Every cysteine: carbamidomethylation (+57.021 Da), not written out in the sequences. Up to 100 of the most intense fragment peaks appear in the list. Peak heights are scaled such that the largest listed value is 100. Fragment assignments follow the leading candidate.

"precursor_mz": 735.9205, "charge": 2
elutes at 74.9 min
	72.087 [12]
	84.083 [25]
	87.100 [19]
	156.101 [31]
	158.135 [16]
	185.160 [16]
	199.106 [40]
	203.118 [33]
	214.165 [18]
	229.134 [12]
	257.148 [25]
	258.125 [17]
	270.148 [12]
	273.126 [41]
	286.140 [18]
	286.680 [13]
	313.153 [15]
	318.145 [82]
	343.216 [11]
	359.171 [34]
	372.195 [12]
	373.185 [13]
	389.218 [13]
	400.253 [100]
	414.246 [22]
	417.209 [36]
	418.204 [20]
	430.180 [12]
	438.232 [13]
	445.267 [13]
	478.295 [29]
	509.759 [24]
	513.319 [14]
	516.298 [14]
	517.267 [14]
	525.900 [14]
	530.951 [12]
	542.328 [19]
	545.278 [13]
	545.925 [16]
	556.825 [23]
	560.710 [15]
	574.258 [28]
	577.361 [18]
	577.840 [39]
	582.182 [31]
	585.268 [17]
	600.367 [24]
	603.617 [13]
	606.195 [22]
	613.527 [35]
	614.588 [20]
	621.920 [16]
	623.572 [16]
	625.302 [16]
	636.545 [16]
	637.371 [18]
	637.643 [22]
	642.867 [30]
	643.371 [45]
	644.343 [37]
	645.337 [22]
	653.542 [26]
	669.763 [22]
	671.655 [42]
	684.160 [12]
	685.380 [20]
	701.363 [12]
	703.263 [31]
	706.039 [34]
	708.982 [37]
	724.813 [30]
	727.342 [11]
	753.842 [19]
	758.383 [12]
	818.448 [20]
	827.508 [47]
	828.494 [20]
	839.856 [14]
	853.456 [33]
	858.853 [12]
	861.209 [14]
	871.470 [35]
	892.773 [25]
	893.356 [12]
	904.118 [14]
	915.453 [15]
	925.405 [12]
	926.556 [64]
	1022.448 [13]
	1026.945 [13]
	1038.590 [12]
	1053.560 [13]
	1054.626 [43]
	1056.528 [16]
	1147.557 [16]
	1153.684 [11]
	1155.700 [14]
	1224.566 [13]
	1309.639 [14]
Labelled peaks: {"y4": 400.253, "y6": 600.367, "y9": 827.508, "y9²⁺": 414.246, "y10": 926.556, "y11": 1054.626, "y12": 1153.684, "y12²⁺": 577.361, "y13²⁺": 642.867, "b3": 318.145, "b4": 417.209, "b5": 545.278, "b6": 644.343, "b7": 701.363, "b8": 758.383, "b9": 871.470, "b9-H2O": 853.456, "b11-H2O": 1053.560, "a4": 389.218, "internal MVQ": 359.171, "y13²⁺ M+1": 643.371}
Putative peptide: SVMVQVGGLSLPVGK 0.99
PTMs: none | Elemental formula: C65H115N17O19S | Cleavages seen: 9 of 14 | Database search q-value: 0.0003 | Observed mass: 1469.826 Da | Residues whose order the peaks leave open: S1-V2, S10-L11, P12-K15

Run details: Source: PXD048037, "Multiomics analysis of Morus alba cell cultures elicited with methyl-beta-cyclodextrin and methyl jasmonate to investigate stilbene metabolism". organism=Morus alba. Morus alba cell suspension cultures were elicited with methyl-beta-cyclodextrin plus methyl jasmonate to study stilbene biosynthesis. Elicited and control cultures were sampled over a time course, and label-free proteomics was run at 24, 48 and 72 hours alongside RNA-seq used to reannotate the genome. Sample details: material: suspension culture cells; extract: total protein, phenol extraction, tryptic digest; time: 24 h. The proteins underwent trypsin digestion. Instrument: 6550 iFunnel Q-TOF LC/MS (fragmentation by CID).